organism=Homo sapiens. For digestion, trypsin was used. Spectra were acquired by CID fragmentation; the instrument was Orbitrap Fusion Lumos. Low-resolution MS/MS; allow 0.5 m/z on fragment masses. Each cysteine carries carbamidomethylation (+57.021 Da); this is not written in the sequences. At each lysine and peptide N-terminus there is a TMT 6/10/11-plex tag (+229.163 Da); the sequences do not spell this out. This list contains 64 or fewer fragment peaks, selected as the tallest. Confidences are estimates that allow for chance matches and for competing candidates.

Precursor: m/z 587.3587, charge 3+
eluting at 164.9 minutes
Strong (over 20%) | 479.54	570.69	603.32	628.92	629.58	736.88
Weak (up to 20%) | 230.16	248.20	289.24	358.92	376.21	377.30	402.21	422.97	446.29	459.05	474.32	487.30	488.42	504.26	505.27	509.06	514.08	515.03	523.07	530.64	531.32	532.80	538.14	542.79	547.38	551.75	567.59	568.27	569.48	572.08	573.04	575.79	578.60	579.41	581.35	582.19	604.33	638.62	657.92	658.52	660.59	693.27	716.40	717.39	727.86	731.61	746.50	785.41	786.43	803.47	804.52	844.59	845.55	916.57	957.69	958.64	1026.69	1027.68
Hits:
  LIQFLISLVQSNR	almost certain
Modified residues: only the fixed ones
Precursor mass error: -0.9 ppm
Intensity explained: 70%
Organism: Homo sapiens
Neutral mass: 1759.054 Da
Stretches of unproven order: L1-F4, N12-R13
Peaks accounted for:
- 289.24: y2+
- 376.21: y3+
- 504.26: y4+
- 603.32: y5+
- 716.40: y6+
- 358.92: y6++
- 803.47: y7+
- 402.21: y7++
- 916.57: y8+
- 731.61: b4+
- 844.59: b5+
- 422.97: b5++
- 957.69: b6+
- 479.54: b6++
- 523.07: b7++
- 628.92: b9++
- 736.88: b11++
- 487.30: y4-NH3+
- 1026.69: b7-H2O+
- 514.08: b7-H2O++
- 570.69: b8-H2O++
- 377.30: y3+ 13C
- 505.27: y4+ 13C
- 604.33: y5+ 13C
- 804.52: y7+ 13C
- 845.55: b5+ 13C